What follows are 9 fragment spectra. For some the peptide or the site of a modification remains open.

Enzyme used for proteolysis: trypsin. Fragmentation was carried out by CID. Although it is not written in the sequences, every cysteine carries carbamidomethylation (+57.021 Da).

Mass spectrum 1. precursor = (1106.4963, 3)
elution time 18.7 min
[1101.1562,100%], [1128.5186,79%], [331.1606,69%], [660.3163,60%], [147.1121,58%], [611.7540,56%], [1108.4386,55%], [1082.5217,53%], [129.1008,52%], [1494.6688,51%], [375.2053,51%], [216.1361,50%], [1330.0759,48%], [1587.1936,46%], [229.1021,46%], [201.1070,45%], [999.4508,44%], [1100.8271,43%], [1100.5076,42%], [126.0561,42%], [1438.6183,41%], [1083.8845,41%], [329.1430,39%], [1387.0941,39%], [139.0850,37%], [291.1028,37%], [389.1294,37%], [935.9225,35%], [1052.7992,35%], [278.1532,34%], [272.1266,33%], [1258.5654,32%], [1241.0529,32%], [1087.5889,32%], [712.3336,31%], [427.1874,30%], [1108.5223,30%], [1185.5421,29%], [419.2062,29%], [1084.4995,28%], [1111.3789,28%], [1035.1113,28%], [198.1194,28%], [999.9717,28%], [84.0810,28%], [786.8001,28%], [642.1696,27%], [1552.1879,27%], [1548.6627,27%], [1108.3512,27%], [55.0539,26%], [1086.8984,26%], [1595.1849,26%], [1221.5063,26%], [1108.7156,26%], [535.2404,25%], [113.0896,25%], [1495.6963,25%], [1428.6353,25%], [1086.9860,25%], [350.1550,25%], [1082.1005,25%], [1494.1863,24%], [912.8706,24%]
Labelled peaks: 1101.1562 precursor-NH3+++ iso1 | 1128.5186 y9-H2O | 331.1606 b3 | 660.3163 b6 | 147.1121 y1 | 129.1008 y1-H2O | 375.2053 y3 | 216.1361 b2 | 999.4508 y17++ | 1100.8271 precursor-NH3+++ | 1100.5076 precursor-H2O+++ | 1387.0941 y24++ | 389.1294 internal-CPM | 278.1532 y2 | 1241.0529 y22-NH3++ | 1185.5421 y21++ | 1084.4995 y19++ | 84.0810 K-NH3 immonium | 1221.5063 b11 | 535.2404 y4 | 1428.6353 y25-H2O++ | 1494.1863 y26++
Best match: SKDLTDCQDSAVQSTGMAYIRPCPTCPMK [strong, 90%]
Molecular formula: C135H221N39O48S5 | Intensity explained: 41%

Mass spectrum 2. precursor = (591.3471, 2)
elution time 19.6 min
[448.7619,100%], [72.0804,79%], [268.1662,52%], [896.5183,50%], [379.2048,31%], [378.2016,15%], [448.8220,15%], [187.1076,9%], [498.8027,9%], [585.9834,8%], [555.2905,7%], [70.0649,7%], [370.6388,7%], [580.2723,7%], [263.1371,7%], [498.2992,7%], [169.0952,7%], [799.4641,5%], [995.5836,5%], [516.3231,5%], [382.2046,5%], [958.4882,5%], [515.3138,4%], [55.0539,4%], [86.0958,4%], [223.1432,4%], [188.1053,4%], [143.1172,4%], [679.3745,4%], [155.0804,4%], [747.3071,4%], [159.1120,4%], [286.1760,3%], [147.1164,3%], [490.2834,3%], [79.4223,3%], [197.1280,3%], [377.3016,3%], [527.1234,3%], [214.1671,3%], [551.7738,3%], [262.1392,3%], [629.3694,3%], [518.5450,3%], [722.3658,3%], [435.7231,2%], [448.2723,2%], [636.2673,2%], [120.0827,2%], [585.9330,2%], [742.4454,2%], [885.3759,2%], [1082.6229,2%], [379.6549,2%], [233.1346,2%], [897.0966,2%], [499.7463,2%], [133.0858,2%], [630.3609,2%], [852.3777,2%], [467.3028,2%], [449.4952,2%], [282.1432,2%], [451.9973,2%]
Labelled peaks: 448.7619 y9++ | 72.0804 V immonium | 268.1662 b3-H2O | 896.5183 y9 | 187.1076 b2 | 70.0649 P immonium | 498.2992 y10++ | 169.0952 b2-H2O | 799.4641 y8 | 995.5836 y10 | 515.3138 y5 | 86.0958 L/I immonium | 155.0804 internal-PG | 159.1120 a2 | 286.1760 b3 | 197.1280 internal-VP | 629.3694 y6 | 742.4454 y7 | 1082.6229 y11
Best match: VSVPGLNPISAK [very strong, 99%]
Molecular formula: C53H92N14O16 | Intensity explained: 63%

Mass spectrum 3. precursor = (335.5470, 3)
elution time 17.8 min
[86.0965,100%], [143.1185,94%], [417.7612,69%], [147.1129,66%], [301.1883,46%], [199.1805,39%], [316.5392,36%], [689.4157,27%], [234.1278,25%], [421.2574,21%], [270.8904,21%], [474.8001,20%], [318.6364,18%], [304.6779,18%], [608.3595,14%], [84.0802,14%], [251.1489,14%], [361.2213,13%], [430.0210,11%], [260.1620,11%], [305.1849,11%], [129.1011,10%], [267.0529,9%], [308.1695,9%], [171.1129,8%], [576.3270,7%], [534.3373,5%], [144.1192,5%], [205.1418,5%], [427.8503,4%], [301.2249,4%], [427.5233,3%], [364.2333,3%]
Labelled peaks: 86.0965 L/I immonium | 143.1185 a2 | 417.7612 y8++ | 147.1129 y1 | 301.1883 y3 | 316.5392 y9+++ | 421.2574 internal-ILHG | 304.6779 y6++ | 608.3595 y6 | 84.0802 K-NH3 immonium | 251.1489 internal-LH | 361.2213 y7++ | 129.1011 y1-H2O | 308.1695 internal-LHG | 171.1129 b2 | 534.3373 b5 | 364.2333 internal-ILH
Best match: GLILHGLPGK [very strong, 99%]
Molecular formula: C47H81N13O11 | Intensity explained: 71%

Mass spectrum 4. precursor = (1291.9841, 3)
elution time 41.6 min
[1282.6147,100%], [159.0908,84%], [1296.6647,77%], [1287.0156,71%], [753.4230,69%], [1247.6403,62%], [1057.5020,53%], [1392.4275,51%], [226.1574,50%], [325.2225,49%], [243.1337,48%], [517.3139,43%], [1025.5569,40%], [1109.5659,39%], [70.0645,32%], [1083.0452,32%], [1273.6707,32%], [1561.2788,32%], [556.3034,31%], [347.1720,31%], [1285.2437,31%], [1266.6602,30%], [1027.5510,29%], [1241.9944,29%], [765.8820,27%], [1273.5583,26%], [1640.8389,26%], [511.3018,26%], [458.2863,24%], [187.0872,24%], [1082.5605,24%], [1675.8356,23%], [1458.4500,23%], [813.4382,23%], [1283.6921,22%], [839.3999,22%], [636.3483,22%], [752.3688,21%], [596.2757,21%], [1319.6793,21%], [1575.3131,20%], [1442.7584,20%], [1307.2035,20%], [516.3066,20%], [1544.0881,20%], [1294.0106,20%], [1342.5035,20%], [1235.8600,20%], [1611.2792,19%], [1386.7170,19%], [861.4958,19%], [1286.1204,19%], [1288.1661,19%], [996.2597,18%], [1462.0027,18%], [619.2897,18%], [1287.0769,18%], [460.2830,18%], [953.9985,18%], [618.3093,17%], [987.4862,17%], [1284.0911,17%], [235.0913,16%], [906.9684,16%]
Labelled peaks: 1282.6147 y12 | 159.0908 W immonium | 1296.6647 b21++ | 753.4230 b6 | 1057.5020 y9 | 325.2225 internal-PKV | 243.1337 b2 | 70.0645 P immonium | 1561.2788 y27++ | 1027.5510 b17++ | 511.3018 internal-WPKV | 839.3999 y7 | 636.3483 b5-H2O | 1575.3131 b27-NH3++ | 1288.1661 b21-NH3++ | 953.9985 b16++
Best match: LEWPKVPSNVRSVVEWFYEFVPGAAFMLGFSER [weak, 60%]

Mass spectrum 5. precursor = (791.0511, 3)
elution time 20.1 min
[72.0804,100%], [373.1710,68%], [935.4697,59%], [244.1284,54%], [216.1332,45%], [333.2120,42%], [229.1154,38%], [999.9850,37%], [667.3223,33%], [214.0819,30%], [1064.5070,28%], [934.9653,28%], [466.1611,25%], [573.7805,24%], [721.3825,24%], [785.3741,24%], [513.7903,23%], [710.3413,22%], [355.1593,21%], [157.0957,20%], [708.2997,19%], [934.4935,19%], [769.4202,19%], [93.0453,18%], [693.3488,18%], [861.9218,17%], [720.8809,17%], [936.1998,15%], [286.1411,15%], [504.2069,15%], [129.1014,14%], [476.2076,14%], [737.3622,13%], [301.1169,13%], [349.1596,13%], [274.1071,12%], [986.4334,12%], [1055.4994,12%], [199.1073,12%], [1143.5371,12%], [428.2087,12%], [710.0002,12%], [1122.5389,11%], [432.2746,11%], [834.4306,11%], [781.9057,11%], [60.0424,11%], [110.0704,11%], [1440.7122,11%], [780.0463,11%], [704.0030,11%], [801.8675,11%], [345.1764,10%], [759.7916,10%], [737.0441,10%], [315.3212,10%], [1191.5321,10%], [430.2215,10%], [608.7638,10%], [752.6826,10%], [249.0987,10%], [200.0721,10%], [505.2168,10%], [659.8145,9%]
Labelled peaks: 72.0804 V immonium | 373.1710 b4 | 244.1284 b3 | 216.1332 a3 | 333.2120 y3 | 229.1154 internal-VE | 999.9850 y18++ | 1064.5070 y19++ | 785.3741 precursor-NH3+++ | 513.7903 y10++ | 355.1593 b4-H2O | 157.0957 internal-GV | 708.2997 b13-NH3++ | 769.4202 y7 | 286.1411 internal-GVE | 504.2069 b5 | 129.1014 y1-H2O | 1055.4994 y19-H2O++ | 432.2746 y4 | 110.0704 H immonium | 801.8675 b15++ | 345.1764 a4 | 608.7638 b11++
Best match: SGVEMNSNIFHESGIEAHVSVK [strong, 90%]
Molecular formula: C101H159N29O35S | Intensity explained: 50%

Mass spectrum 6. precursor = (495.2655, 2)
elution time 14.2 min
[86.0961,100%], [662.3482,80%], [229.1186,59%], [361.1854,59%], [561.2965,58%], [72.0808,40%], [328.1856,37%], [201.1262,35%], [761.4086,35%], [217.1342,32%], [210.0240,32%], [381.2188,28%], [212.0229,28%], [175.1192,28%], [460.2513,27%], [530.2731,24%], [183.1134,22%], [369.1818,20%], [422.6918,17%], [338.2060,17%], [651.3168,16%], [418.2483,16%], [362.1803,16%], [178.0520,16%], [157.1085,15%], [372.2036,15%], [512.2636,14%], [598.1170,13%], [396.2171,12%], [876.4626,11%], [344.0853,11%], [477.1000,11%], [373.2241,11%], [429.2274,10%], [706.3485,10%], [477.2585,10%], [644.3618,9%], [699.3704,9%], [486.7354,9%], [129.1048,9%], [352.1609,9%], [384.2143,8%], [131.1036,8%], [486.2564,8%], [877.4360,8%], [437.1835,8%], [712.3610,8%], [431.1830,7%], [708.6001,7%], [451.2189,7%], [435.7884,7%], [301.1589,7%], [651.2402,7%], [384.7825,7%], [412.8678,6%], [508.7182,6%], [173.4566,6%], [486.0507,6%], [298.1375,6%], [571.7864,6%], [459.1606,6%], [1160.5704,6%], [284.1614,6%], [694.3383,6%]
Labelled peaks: 86.0961 L/I immonium | 662.3482 y6 | 229.1186 b2 | 361.1854 y3 | 561.2965 y5 | 72.0808 V immonium | 328.1856 b3 | 201.1262 a2 | 761.4086 y7 | 381.2188 y7++ | 175.1192 y1 | 460.2513 y4 | 530.2731 b5 | 157.1085 y1-H2O | 372.2036 y7-H2O++ | 512.2636 b5-H2O | 429.2274 b4 | 486.2564 precursor-H2O++
Best match: LDVTTVADR [very strong, 99%]
Molecular formula: C41H72N12O16 | Intensity explained: 57%

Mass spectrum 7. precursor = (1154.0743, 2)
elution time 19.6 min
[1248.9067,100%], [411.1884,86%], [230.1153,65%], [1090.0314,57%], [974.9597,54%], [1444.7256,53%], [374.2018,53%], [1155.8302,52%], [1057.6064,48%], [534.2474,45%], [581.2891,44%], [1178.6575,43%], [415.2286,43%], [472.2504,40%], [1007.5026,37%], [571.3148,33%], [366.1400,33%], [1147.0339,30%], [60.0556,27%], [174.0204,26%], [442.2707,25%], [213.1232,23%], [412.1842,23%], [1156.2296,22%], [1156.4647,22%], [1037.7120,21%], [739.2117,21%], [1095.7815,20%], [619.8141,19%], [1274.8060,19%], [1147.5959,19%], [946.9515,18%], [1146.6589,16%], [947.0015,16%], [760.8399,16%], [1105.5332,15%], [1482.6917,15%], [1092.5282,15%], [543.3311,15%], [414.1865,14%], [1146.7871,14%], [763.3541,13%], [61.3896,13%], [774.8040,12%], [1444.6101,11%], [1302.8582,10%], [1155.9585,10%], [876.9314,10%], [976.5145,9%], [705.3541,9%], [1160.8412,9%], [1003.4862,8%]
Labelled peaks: 1090.0314 y19++ | 1444.7256 y13 | 534.2474 y4 | 472.2504 b4 | 571.3148 b5 | 213.1232 b2-NH3 | 976.5145 b8
Best match: KTQNVYELQEAGIEGICQAR [strong, 90%]
Molecular formula: C97H159N29O34S | Intensity explained: 18%

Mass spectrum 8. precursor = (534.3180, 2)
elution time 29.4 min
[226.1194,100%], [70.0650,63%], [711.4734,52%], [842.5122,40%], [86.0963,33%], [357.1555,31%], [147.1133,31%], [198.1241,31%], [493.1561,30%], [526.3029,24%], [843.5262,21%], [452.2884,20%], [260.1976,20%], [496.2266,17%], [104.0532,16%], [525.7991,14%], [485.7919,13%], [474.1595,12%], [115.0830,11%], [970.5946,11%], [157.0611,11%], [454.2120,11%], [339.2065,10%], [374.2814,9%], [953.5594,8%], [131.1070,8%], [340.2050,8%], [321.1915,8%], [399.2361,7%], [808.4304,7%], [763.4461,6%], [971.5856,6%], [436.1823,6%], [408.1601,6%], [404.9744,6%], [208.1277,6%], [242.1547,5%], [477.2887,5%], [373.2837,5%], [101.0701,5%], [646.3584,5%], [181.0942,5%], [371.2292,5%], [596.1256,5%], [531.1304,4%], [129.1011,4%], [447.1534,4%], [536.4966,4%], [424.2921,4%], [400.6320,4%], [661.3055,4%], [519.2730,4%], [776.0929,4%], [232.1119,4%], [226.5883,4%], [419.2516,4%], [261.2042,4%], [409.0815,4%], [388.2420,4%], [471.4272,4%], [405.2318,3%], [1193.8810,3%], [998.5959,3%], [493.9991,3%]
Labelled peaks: 86.0963 L/I immonium | 147.1133 y1 | 260.1976 y2 | 525.7991 precursor-NH3++ | 454.2120 b4 | 808.4304 b7 | 373.2837 y3 | 101.0701 Q immonium | 129.1011 y1-H2O
Best match: TSHQQLILK [weak, 60%]

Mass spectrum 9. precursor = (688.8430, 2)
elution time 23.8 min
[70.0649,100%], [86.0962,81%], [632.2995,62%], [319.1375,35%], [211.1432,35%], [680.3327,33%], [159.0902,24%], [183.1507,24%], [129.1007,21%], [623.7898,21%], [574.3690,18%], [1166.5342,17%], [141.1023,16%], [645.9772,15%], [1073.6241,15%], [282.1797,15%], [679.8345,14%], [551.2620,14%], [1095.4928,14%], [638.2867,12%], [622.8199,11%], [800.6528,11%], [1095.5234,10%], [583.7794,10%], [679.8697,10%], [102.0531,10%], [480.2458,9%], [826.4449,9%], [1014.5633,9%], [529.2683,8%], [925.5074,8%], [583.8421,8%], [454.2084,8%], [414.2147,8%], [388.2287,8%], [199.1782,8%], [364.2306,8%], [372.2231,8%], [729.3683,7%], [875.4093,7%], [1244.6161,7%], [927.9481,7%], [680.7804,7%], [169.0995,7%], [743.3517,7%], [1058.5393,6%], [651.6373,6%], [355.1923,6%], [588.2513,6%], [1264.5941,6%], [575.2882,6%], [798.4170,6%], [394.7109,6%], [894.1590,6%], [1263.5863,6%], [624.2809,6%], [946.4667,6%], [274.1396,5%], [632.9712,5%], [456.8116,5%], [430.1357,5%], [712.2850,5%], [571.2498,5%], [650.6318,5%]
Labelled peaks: none
Best match: no confident match